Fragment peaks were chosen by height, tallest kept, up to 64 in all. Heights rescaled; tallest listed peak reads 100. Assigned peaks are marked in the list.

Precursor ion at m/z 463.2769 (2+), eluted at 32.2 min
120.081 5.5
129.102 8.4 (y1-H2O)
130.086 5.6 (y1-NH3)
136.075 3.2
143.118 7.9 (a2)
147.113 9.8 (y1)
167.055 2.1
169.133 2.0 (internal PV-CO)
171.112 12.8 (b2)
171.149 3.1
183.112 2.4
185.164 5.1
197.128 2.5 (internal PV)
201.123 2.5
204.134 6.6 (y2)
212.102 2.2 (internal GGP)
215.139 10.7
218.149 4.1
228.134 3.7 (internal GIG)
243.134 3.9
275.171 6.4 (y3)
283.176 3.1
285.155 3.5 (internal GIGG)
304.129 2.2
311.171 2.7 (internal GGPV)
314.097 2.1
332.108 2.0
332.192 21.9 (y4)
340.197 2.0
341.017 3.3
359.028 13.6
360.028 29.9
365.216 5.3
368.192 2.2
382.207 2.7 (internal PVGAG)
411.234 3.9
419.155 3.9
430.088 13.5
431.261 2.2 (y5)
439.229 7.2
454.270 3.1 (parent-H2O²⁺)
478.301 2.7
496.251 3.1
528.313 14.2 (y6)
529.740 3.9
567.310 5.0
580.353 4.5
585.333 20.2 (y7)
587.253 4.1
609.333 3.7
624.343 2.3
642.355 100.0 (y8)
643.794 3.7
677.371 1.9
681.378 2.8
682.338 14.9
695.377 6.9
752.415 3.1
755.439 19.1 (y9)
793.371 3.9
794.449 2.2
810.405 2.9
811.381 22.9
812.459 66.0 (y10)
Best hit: IGIGGPVGAGK [99%]
Modifications: none; Theoretical neutral mass: 924.5393 Da; Explained intensity: 58%; Cleavages seen: 10 of 10; Organism: Staphylococcus aureus; Order taken from the database: none

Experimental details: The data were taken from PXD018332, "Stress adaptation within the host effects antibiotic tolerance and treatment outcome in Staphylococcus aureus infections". Derived from Staphylococcus aureus. The study asks how host-mediated stress (acidic pH, neutrophils, murine abscesses) and antibiotic treatment promote antibiotic-tolerant persisters in Staphylococcus aureus. Proteomics of insoluble protein fractions was used to link protein aggregation with dormancy and regrowth. Sample conditions: extract: insoluble protein fraction, trypsin digest. Cleavage enzyme: trypsin. Tandem mass spectra were obtained on Q Exactive.